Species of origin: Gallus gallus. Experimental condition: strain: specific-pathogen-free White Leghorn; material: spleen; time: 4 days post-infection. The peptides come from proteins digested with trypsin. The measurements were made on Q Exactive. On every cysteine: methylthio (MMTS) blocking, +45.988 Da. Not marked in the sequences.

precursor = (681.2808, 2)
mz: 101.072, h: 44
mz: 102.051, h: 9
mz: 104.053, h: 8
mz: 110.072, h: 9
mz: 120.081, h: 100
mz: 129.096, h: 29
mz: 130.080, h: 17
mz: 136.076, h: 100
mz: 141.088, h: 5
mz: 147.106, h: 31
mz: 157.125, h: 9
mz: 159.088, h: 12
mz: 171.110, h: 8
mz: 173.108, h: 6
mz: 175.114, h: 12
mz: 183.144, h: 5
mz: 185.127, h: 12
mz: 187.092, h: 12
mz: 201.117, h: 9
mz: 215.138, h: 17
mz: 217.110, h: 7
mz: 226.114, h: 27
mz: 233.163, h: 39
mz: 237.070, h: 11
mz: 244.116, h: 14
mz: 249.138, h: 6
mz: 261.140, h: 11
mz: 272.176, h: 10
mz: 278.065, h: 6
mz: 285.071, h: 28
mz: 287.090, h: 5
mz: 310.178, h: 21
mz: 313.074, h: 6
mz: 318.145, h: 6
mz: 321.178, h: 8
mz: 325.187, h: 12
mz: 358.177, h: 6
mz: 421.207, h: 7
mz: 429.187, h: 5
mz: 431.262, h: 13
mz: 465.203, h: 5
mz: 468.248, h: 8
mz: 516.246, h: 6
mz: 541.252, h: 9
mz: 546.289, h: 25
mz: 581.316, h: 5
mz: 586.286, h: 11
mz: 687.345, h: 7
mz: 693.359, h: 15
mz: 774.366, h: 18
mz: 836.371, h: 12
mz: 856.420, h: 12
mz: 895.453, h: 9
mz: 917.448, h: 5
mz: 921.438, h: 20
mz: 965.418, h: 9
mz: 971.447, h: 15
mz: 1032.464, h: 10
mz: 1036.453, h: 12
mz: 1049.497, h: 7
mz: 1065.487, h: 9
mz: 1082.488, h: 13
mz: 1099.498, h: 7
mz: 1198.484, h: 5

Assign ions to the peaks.
310.178: y2; 586.286: y4; 687.345: y5; 774.366: y6; 921.438: y7; 1049.497: y8; 1198.484: y9; 421.207: y3-H2O; 1032.464: y8-NH3; 516.246: y8-H2O(2+); 285.071: a2; 101.072: Q immonium; 120.081: F immonium; 136.076: Y immonium

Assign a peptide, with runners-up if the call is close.
YCQFSTFEYK, very high, 99%